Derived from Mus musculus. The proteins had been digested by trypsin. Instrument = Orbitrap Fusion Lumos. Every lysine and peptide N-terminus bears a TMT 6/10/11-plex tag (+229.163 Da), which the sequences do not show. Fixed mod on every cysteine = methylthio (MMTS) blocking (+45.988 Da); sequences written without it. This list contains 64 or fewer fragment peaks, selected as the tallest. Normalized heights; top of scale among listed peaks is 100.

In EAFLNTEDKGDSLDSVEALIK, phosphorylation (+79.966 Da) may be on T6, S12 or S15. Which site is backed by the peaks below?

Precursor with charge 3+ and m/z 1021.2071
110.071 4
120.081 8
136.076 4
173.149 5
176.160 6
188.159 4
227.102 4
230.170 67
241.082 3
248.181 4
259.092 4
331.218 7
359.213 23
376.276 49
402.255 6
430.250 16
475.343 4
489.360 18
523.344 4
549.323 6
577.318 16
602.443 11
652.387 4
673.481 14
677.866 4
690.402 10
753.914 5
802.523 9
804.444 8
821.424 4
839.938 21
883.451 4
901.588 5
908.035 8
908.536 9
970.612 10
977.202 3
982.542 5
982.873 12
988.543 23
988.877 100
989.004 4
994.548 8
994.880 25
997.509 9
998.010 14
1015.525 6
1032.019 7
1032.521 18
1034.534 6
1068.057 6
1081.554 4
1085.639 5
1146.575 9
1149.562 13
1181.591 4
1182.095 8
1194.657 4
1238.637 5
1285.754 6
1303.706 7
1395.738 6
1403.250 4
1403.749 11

b12++ at 883.451 and b14++ at 997.509 can be explained by S15 but not by S12. There is a fit between b11++ at 839.938, b14++ at 997.509 and b8 at 1149.562 and S15, and none between b11++ at 839.938, b14++ at 997.509 and b8 at 1149.562 and T6. EAFLNTEDKGDSLDS[+79.9663]VEALIK, with S15 as the site.

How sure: 99%
Ion assignments: 230.170 tag ion, 376.276 y1, 359.213 b1, 988.543 parent-H3PO4+++, 839.938 b11++, 489.360 y2, 577.318 b3, 430.250 b2, 673.481 y4, 998.010 b14++ isotope, 1149.562 b8, 602.443 y3, 970.612 y7-H3PO4, 690.402 b4, 908.536 y13-H3PO4++ isotope, 997.509 b14++, 802.523 y5, 1182.095 b18-H3PO4++ isotope, 804.444 b5, 120.081 immonium F, 908.035 y13-H3PO4++, 1032.019 b15-H3PO4++, 331.218 a1, 549.323 a3, 1015.525 parent-NH3+++, 402.255 a2, 1034.534 b7, 1285.754 y10-H3PO4, 901.588 y6, 1085.639 y8-H3PO4, 753.914 b9++, 883.451 b12++, 989.004 b14-NH3++, 1181.591 b18-H3PO4++, 1081.554 b16-H3PO4++